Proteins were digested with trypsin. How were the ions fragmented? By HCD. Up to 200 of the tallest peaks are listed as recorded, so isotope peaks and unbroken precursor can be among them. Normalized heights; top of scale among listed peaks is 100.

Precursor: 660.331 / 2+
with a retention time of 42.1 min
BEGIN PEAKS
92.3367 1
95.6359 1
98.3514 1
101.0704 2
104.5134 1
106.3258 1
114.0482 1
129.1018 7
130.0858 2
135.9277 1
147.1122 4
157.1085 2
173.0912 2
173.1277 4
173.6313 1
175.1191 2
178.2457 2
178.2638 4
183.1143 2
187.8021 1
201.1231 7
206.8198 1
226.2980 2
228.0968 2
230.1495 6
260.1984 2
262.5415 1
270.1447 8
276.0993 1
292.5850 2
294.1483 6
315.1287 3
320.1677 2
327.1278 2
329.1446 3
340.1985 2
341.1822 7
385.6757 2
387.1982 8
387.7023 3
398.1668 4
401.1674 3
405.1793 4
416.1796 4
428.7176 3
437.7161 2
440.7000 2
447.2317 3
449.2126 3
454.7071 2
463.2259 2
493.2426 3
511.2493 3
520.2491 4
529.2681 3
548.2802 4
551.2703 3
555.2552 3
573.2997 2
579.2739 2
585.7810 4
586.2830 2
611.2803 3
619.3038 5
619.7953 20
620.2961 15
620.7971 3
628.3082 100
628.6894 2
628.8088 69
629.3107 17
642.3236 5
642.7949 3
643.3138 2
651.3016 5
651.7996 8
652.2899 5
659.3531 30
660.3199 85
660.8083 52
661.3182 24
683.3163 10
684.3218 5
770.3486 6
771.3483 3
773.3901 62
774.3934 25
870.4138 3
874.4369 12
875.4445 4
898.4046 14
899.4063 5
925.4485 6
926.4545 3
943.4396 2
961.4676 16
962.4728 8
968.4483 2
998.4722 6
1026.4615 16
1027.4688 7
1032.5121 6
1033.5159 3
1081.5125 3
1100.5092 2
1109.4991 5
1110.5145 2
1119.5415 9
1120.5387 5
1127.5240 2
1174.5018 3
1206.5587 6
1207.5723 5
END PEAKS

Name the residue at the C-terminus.
Arginine, written R.

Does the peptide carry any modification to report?
No.

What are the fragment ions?
y1 +R (175.1191), y4 +SQG (447.2317), y5 +T (548.2802), y7 +PQ (773.3901), y7²⁺ (387.1982), y8 +T (874.4369), y8²⁺ (437.7161), y9 +S (961.4676), y10 +A (1032.5121), y11 +S (1119.5415), y12 +S (1206.5587), b2 +IS (201.1231), y1-H2O (157.1085), y8-H2O²⁺ (428.7176), y11-H2O²⁺ (551.2703), b2-H2O (183.1143), b3-H2O (270.1447), b4-H2O (341.1822), b6-H2O (529.2681), b10-NH3 (943.4396), b12-H2O (1127.5240), a2 (173.1277), immonium Q (101.0704), y7²⁺ iso1 (387.7023), y7 iso1 (774.3934), y8 iso1 (875.4445), y9 iso1 (962.4728), y10 iso1 (1033.5159), y11 iso1 (1120.5387), y12 iso1 (1207.5723)

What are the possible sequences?
ISSASTPQTSQGR (prob. 99%)